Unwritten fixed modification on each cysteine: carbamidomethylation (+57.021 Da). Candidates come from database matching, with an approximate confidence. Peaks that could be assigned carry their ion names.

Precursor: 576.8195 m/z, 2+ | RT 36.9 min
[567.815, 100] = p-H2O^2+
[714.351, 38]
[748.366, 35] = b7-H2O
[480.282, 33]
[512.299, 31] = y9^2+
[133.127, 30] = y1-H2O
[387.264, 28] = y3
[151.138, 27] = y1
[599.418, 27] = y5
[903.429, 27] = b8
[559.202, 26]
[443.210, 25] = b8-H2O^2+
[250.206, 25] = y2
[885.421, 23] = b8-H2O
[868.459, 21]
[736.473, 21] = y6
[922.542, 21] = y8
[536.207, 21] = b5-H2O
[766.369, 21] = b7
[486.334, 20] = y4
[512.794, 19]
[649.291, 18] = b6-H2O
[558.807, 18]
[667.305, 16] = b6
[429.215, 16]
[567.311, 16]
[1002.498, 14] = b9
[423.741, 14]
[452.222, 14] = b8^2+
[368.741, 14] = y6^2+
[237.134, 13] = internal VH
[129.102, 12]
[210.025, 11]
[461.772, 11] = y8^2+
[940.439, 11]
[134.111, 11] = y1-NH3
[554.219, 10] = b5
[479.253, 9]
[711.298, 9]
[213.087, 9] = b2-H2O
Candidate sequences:
  ETGEHLVHVK(+4), 0.99
PTMs: a SILAC label on K10
Share of listed intensity explained: 71%
Backbone bonds with an ion: 8 of 9
Residues whose order the peaks leave open: G3-E4

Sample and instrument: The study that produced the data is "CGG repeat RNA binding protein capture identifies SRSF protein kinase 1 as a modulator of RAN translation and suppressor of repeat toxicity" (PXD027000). The sample material stems from Homo sapiens. Recorded for this sample: strain: HEK293T; material: cells; extract: FLAG pull-down of PP7-tagged RNA. Enzyme: trypsin. Instrument used: Orbitrap Fusion. Fragmentation used: HCD.